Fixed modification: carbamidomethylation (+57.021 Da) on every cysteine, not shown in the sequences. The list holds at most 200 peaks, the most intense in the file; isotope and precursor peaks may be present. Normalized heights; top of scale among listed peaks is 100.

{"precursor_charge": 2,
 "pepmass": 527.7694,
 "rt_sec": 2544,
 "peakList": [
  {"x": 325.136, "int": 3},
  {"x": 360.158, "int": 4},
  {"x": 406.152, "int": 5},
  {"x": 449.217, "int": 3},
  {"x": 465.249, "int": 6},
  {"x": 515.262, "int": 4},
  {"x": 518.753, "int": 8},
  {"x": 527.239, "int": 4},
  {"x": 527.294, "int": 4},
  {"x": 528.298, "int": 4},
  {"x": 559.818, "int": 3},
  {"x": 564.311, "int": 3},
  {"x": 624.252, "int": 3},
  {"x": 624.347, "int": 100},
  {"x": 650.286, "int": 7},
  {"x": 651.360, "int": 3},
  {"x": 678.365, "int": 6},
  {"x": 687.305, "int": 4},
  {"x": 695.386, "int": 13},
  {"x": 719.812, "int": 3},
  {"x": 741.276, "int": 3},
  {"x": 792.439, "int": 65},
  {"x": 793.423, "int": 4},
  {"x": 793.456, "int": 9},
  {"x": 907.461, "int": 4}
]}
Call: FDPAPPTGPR
Reliability: probable
Bonds covered: 4 of 9
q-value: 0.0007
Interpreted peaks: {"624.347": "y6", "695.386": "y7 +A", "792.439": "y8 +P", "907.461": "y9 +D", "360.158": "b3 +FDP", "678.365": "y7-17"}

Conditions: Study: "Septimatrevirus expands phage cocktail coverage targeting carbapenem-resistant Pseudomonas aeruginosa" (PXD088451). The peptides come from proteins digested with trypsin. Run on timsTOF HT.